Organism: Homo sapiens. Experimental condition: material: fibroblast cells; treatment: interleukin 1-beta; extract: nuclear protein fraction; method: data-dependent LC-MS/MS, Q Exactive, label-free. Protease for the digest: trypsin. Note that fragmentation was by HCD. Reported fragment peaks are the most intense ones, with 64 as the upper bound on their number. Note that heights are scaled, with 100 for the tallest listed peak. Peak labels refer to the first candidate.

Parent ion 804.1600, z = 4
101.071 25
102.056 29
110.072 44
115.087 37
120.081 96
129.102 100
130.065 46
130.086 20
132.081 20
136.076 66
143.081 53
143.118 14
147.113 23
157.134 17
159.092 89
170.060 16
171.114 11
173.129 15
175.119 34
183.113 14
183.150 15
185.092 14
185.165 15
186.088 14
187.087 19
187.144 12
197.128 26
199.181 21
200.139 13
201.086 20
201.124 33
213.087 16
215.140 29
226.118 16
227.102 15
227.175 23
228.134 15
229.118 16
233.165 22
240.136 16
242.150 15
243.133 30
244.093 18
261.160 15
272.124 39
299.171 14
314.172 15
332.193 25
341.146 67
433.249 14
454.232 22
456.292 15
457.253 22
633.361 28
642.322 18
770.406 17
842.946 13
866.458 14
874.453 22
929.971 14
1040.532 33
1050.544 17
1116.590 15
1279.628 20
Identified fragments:
147.113	y1 +K
332.193	y3 +NA
1116.590	y9
1279.628	y10 +Y
874.453	y15++
143.081	b2 +AA
272.124	b3 +E
129.102	y1-H2O
130.086	y1-NH3
200.139	y2-H2O
201.124	y2-NH3
929.971	y16-NH3++
115.087	a2
242.150	internal-GLA
299.171	internal-QGL
314.172	internal-AEL
101.071	imm(Q)
102.056	imm(E)
110.072	imm(H)
136.076	imm(Y)
159.092	imm(W)
Sequences that fit:
1) AAELEPDQ(+0.98)LLAWQGLANLYEKYNHINAK (confidence 40%)
2) AAELEPDQLLAWQ(+0.98)GLANLYEKYNHINAK (confidence 35%)
3) AAELEPDQLLAWQGLANLYEKYNHINAK isolated at M+1 (confidence 10%)
4) AAELEPDQLLAWQGLAN(+0.98)LYEKYNHINAK (confidence 5%)
Measured neutral mass: 3212.611 Da